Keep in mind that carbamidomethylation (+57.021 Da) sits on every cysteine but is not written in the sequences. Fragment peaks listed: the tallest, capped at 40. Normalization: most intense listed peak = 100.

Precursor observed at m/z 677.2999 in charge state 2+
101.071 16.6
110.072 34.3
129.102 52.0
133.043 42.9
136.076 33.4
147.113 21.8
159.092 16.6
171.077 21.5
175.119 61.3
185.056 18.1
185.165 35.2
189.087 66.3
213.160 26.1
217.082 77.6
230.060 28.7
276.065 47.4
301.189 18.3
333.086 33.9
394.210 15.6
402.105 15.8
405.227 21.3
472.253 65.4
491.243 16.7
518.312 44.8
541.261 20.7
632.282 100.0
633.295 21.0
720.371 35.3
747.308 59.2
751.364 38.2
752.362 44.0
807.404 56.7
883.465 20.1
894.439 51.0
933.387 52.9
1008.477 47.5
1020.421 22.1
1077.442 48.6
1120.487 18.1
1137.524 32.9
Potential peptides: {"SEENSSSDLMVR": "confident, 99%"}
Modified residues: none | Intensity explained: 34% | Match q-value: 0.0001 | Order not fixed by the main ion series: S1-E2, S7-D8, M10-V11
Fragment assignments:
101.071 16.6 [n/a]
110.072 34.3 [n/a]
129.102 52.0 [n/a]
133.043 42.9 [n/a]
136.076 33.4 [n/a]
147.113 21.8 [n/a]
159.092 16.6 [n/a]
171.077 21.5 [n/a]
175.119 61.3 [y1+]
185.056 18.1 [n/a]
185.165 35.2 [n/a]
189.087 66.3 [a2+]
213.160 26.1 [n/a]
217.082 77.6 [b2+]
230.060 28.7 [n/a]
276.065 47.4 [n/a]
301.189 18.3 [n/a]
333.086 33.9 [n/a]
394.210 15.6 [n/a]
402.105 15.8 [n/a]
405.227 21.3 [y3+]
472.253 65.4 [n/a]
491.243 16.7 [n/a]
518.312 44.8 [y4+]
541.261 20.7 [n/a]
632.282 100.0 [n/a]
633.295 21.0 [n/a]
720.371 35.3 [y6+]
747.308 59.2 [n/a]
751.364 38.2 [n/a]
752.362 44.0 [n/a]
807.404 56.7 [y7+]
883.465 20.1 [n/a]
894.439 51.0 [y8+]
933.387 52.9 [n/a]
1008.477 47.5 [y9+]
1020.421 22.1 [n/a]
1077.442 48.6 [n/a]
1120.487 18.1 [y10-NH3+]
1137.524 32.9 [y10+]

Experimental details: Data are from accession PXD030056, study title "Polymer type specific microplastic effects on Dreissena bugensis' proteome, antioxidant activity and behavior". Species of origin: Dreissena rostriformis bugensis. Experimental condition: material: digestive gland. The digestion used trypsin. The mass spectrometer used for acquisition was Q Exactive HF-X.